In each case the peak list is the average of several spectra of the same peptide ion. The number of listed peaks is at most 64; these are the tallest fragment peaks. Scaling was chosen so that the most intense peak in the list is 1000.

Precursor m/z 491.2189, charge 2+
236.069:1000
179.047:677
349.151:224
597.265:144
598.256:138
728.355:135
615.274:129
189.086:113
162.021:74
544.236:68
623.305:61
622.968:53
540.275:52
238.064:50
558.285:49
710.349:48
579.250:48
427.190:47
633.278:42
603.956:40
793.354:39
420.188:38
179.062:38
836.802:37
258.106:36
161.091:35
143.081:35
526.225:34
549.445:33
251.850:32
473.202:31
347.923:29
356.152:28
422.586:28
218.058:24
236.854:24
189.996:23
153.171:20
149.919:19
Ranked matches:
  STSGGTAALGC[Carbamidomethyl] (very high)
Elemental formula: C37H64N12O17S
Monoisotopic mass: 980.4233 Da
Matched intensity: 69%
Bonds covered: 5 of 10
Stretches of unproven order: S1-T2, S3-A7
Fragment assignments: 179.047 [y1], 236.069 [y2], 349.151 [y3], 420.188 [y4], 793.354 [y9], 189.086 [b2], 633.278 [b8], 218.058 [y2-18], 258.106 [b3-18], 544.236 [b7-18], 615.274 [b8-18], 728.355 [b9-18], 161.091 [a2], 143.081 [internal AA]

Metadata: For these spectra the fragmentation method was HCD.